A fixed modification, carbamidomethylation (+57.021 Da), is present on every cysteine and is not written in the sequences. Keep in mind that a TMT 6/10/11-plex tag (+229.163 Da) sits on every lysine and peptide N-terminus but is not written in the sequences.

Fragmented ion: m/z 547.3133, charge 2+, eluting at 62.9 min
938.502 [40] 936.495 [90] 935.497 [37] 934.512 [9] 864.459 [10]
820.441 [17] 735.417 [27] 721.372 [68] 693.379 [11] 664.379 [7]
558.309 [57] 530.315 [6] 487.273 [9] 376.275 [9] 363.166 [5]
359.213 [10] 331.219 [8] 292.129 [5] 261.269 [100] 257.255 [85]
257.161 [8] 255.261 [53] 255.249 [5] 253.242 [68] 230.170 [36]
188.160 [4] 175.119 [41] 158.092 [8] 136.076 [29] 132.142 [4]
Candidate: EAGAYVVR (99%)
Modifications: only the fixed ones | Elemental formula: C46[13C]4H81N12[15N]O14 | Precursor mass error: -0.9 ppm | Intensity explained: 41% | Backbone bonds with an ion: 7 of 7 | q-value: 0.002 | Protein: SEC14-like protein 2 (MGAL_10B039695, A0A8B6CWH3) | Protein positions: 412-419 | Species: Mytilus galloprovincialis | Order taken from the database: none
Annotation: 136.076 immonium Y | 158.092 y1-NH3+ | 175.119 y1+ | 230.170 tag ion | 257.161 y2-NH3+ | 292.129 internal GAY | 331.219 a1+ | 359.213 b1+ | 363.166 internal AGAY | 487.273 b3+ | 530.315 a4+ | 558.309 b4+ | 664.379 y6+ | 693.379 a5+ | 721.372 b5+ | 735.417 y7+ | 820.441 b6+

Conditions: The sample was prepared from Mytilus galloprovincialis. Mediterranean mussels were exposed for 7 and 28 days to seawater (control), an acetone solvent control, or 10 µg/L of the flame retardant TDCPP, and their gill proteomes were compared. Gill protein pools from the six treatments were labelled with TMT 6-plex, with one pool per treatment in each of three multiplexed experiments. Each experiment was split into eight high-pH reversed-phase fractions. Recorded for this sample: run type: fraction series; material: gills; mixed conditions: control, solvent control (acetone) and TDCPP 10 µg/L at 7 and 28 days; extract: high pH reversed-phase peptide fraction; fraction: fraction 2. Protein cleavage by trypsin. Recorded on LTQ Orbitrap Elite.